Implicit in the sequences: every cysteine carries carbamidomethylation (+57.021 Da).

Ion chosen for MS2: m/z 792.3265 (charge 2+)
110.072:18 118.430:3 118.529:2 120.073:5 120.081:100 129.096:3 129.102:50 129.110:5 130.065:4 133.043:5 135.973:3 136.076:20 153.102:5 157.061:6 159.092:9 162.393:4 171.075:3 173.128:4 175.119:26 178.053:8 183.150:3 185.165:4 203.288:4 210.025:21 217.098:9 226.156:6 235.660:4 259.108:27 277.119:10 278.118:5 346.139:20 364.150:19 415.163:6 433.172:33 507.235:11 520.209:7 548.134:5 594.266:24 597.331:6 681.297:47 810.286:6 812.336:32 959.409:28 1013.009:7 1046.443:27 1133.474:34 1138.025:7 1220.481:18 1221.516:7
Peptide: (+42.01)-SFSSSSFMSSGGSMR, probability 99%
Calculated mass: 1582.6392 Da; Error: -0.5 ppm; Explained intensity: 62%; Taxon: Salmo salar; Stretches of unproven order: S1-F2, G11-M14
Fragment matches: Imm-F (120.081), y(1) (175.119), b(2)-H2O (259.108), b(2) (277.119), b(3)-H2O (346.139), b(3) (364.150), b(4)-H2O (433.172), y(5) (507.235), b(5)-H2O (520.209), y(6) (594.266), y(7) (681.297), y(8) (812.336), y(9) (959.409), y(10) (1046.443), y(11) (1133.474)

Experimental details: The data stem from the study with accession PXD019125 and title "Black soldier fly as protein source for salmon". In terms of species, the sample is from Salmo salar. Recorded for this sample: material: skin mucus; time: 7 weeks of feeding. Cleavage enzyme: trypsin. Instrument used: Q Exactive. Fragmentation used: HCD.